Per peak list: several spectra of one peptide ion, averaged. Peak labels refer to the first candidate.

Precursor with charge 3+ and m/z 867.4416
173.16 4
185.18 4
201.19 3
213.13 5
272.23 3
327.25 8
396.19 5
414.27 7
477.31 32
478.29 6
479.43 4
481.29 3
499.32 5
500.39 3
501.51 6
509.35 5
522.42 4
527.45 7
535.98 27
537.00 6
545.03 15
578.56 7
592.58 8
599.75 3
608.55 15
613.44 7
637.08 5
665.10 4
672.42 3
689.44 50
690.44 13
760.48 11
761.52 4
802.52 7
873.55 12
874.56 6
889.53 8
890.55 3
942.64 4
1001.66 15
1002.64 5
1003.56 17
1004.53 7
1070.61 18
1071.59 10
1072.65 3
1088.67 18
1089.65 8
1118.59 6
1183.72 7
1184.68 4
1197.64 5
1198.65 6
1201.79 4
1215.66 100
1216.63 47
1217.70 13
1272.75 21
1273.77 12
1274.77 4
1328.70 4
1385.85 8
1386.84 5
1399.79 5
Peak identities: 477.31 is y5 | 689.44 is y7 | 802.52 is y8 | 889.53 is y9 | 1003.56 is y10 | 1118.59 is y11 | 1215.66 is y12 | 608.55 is y12 2+ | 1328.70 is y13 | 665.10 is y13 2+ | 1399.79 is y14 | 185.18 is b2 | 613.44 is b5 | 760.48 is b6 | 873.55 is b7 | 1001.66 is b8 | 501.51 is b8 2+ | 1088.67 is b9 | 545.03 is b9 2+ | 1201.79 is b10 | 1272.75 is b11 | 637.08 is b11 2+ | 1385.85 is b12 | 672.42 is y7-NH3 | 1197.64 is y12-H2O | 1198.65 is y12-NH3 | 1070.61 is b9-H2O | 535.98 is b9-H2O 2+ | 1183.72 is b10-H2O | 592.58 is b10-H2O 2+ or y6 | 478.29 is y5 isotope | 690.44 is y7 isotope | 761.52 is b6 isotope | 874.56 is b7 isotope | 890.55 is y9 isotope | 1002.64 is b8 isotope | 1004.53 is y10 isotope | 1089.65 is b9 isotope | 1216.63 is y12 isotope | 1273.77 is b11 isotope | 1386.84 is b12 isotope
Best match: LAQHYFLQSIAIPDNSLPDGTGSR - confident, 99%
Modifications: none
Elemental formula: C115H178N32O37
Monoisotopic mass: 2599.3031 Da
Matched intensity: 83%
Bonds covered: 15 of 23
Residues whose order the peaks leave open: L1-A2, Q3-Y5, P18-D19, G20-R24

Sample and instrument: organism=Zea mays. Note that fragmentation was by HCD. The fragment scans are low resolution (about ±0.5 m/z).